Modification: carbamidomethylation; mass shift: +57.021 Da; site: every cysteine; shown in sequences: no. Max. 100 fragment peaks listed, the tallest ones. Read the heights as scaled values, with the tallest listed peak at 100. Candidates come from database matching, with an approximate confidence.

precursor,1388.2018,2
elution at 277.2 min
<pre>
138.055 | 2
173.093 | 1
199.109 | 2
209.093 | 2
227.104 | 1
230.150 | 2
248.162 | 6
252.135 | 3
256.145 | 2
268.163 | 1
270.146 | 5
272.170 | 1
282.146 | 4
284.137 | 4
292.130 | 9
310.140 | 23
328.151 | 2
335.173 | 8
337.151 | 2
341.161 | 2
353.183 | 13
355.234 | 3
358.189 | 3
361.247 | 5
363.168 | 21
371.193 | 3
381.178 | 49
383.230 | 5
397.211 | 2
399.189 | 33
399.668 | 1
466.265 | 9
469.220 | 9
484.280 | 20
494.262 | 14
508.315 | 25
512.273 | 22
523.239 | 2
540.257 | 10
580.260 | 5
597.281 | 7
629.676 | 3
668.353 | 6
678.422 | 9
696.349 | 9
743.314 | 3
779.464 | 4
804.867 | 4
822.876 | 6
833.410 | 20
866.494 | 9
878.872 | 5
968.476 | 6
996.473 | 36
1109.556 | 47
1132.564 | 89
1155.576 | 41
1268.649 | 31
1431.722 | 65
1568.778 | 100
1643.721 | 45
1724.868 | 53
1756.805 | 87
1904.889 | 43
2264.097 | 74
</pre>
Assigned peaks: 248.162 (y2), 361.247 (y3), 508.315 (y4), 678.422 (y6), 779.464 (y7), 866.494 (y8), 1155.576 (y10), 1268.649 (y11), 1431.722 (y12), 1568.778 (y13), 1724.868 (y15), 2264.097 (y20), 1132.564 (y20(2+)), 227.104 (b2), 328.151 (b3), 399.189 (b4), 512.273 (b5), 230.150 (y2-18), 209.093 (b2-18), 310.140 (b3-18), 381.178 (b4-18), 494.262 (b5-18), 199.109 (a2), 371.193 (a4), 484.280 (a5), 173.093 (internal-TA), 252.135 (internal-PTA-18), 270.146 (internal-PTA), 341.161 (internal-PWG), 383.230 (internal-PTAI), 469.220 (internal-PWGQ), 540.257 (internal-PWGQA), 597.281 (internal-PWGQAG)
Best hit: EPTAIPWGQAGVHYICESTGIFLTK
P(correct): 0.99
Intensity explained: 64%; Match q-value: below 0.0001; Precursor neutral mass: 2774.389 Da; Residues the ladder does not order: E1-P2, P6-A10, G11-V12, C16-E17, G20-I21, T24-K25

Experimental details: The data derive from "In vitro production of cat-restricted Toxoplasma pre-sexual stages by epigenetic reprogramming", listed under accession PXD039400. Organisms in this study: Homo sapiens and Toxoplasma gondii RH. Sample details: strain: RH AP2XII-1 mAID / AP2XI-2 mAID; material: infected human foreskin fibroblast cells; genotype: AP2XII-1 and AP2XI-2 conditional double knockdown (auxin-inducible degron); treatment: indole-3-acetic acid (AP2 depletion); time: 48 h; medium: DMEM with 10% fetal bovine serum. Proteins were cut into peptides with trypsin. The instrument in this experiment was Q Exactive HF.